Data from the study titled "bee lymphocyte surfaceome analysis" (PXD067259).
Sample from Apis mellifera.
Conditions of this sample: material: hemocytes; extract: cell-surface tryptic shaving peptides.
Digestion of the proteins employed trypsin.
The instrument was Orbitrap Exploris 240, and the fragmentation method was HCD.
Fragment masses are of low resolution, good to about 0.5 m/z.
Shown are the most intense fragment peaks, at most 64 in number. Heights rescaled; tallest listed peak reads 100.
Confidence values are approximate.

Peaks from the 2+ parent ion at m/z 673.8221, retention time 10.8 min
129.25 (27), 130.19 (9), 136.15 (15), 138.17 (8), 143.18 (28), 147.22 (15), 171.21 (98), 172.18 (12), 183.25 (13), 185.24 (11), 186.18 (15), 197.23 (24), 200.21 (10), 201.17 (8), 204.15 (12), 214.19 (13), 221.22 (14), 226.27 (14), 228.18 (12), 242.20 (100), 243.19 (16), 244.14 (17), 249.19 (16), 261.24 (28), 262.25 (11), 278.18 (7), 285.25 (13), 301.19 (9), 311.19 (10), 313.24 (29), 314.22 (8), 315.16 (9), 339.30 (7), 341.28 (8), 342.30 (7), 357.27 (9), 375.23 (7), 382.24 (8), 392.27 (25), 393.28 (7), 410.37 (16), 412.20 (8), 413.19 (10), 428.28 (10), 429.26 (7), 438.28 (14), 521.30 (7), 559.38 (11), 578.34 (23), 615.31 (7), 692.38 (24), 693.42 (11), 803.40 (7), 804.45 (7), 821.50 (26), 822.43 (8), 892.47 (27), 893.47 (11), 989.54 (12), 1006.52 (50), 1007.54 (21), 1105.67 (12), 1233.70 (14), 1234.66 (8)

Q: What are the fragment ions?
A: 147.22 is y1; 261.24 is y2; 392.27 is y3; 521.30 is y4; 578.34 is y5; 692.38 is y6; 821.50 is y7; 892.47 is y8; 1006.52 is y9; 1105.67 is y10; 1233.70 is y12; 171.21 is b2; 242.20 is b3; 341.28 is b4; 129.25 is y1-H2O; 244.14 is y2-NH3; 375.23 is y3-NH3; 803.40 is y7-H2O; 438.28 is b5-NH3; 143.18 is a2; 214.19 is a3; 313.24 is a4; 393.28 is y3 M+1; 693.42 is y6 M+1; 822.43 is y7 M+1; 893.47 is y8 M+1; 1007.54 is y9 M+1; 1234.66 is y12 M+1

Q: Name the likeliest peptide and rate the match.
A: IGAVNAENGEMNK
Posterior probability: 0.99
Next best: nothing close